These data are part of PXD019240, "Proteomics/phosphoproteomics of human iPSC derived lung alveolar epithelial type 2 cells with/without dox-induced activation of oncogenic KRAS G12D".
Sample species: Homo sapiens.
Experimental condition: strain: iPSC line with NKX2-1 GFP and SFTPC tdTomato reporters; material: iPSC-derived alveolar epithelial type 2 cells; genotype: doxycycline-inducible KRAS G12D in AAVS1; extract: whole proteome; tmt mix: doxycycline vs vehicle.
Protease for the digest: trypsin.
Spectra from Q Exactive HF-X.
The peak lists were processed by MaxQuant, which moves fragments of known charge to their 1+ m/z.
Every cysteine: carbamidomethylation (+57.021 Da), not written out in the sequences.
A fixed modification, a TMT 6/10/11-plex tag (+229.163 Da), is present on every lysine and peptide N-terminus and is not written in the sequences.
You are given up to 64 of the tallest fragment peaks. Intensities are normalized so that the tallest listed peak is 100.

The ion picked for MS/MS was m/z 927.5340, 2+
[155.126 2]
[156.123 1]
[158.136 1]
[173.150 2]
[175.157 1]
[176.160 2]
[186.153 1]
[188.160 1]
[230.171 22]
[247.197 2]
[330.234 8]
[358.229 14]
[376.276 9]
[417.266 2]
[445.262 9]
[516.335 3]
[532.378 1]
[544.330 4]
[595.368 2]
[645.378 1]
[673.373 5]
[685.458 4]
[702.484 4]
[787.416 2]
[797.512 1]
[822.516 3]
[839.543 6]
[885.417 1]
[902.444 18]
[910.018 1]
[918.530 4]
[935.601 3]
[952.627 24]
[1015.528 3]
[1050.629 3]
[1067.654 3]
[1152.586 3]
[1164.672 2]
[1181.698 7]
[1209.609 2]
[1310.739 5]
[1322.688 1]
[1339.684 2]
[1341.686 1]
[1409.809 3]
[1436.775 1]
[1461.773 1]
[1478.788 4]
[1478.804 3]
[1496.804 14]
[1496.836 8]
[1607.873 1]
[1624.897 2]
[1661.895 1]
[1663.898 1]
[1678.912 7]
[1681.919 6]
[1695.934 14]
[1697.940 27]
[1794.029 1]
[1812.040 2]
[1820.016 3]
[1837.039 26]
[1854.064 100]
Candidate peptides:
1. QSVENDIHGLRK | 0.99
Modified residues: only the fixed ones
Elemental formula: C74[13C]8H138N22[15N]2O24
Calculated monoisotopic mass: 1853.0525 Da
Mass error: +0.5 ppm
Intensity explained: 69%
Bonds covered: 11 of 11
Protein: Keratin, type I cytoskeletal 18 (KRT18, P05783)
Position in protein: 176-187
Taxon: Homo sapiens
Residues whose order the peaks leave open: none
Identified fragments:
  230.171 tag ion
  330.234 a1
  358.229 b1
  376.276 y1
  417.266 a2
  445.262 b2
  516.335 a3
  532.378 y2
  544.330 b3
  645.378 a4
  673.373 b4
  685.458 y4-NH3
  702.484 y4
  787.416 b5
  822.516 y5-NH3
  839.543 y5
  885.417 b6-NH3
  902.444 b6
  918.530 parent-H2O++
  935.601 y6-NH3
  952.627 y6
  1015.528 b7
  1050.629 y7-NH3
  1067.654 y7
  1152.586 b8
  1164.672 y8-NH3
  1181.698 y8
  1209.609 b9
  1310.739 y9
  1322.688 b10
  1409.809 y10
  1461.773 b11-NH3
  1478.788 b11
  1496.836 y11
  1854.064 parent